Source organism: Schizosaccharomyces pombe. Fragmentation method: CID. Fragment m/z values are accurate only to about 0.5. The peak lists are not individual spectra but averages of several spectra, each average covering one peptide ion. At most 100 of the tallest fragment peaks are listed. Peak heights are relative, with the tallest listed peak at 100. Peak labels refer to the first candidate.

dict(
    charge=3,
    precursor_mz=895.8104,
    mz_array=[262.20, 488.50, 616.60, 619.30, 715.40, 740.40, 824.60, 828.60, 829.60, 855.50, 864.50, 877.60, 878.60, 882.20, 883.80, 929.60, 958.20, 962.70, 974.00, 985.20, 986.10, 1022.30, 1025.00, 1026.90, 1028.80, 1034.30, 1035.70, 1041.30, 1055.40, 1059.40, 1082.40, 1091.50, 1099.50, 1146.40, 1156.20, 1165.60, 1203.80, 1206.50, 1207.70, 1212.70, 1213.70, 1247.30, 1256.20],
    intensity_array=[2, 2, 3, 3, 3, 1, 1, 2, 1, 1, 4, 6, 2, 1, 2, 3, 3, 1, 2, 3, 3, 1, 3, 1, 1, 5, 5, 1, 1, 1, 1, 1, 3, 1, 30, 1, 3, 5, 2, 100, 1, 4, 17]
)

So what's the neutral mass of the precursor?
M = (m/z − 1.00728) × 3 = 2684.409 Da.

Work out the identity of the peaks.
1212.70 y11 or b22++, 1156.20 b21++, 1256.20 b23++, 1035.70 b19++, 1206.50 b10, 1034.30 y19++, 864.50 y16++, 1247.30 b23-H2O++, 929.60 b17++, 715.40 y6, 1203.80 b22-H2O++, 1025.00 y19-H2O++, 616.60 y5, 619.30 b5, 1099.50 b20++, 262.20 y2, 488.50 y4, 1207.70 b10 iso1

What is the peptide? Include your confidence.
FLQDDPEITM[Oxidation]PVAAIEALVQLLSR (prob. 0.99)

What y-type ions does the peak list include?
y2, y4, y5, y6, y16 and y19.

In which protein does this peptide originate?
Translation initiation factor eIF2B subunit alpha (gcn3, Q9USP0), residues 26 to 49.

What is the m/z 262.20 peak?
m/z 262.20 represents y2, namely the last 2 residues (SR), charge 1+.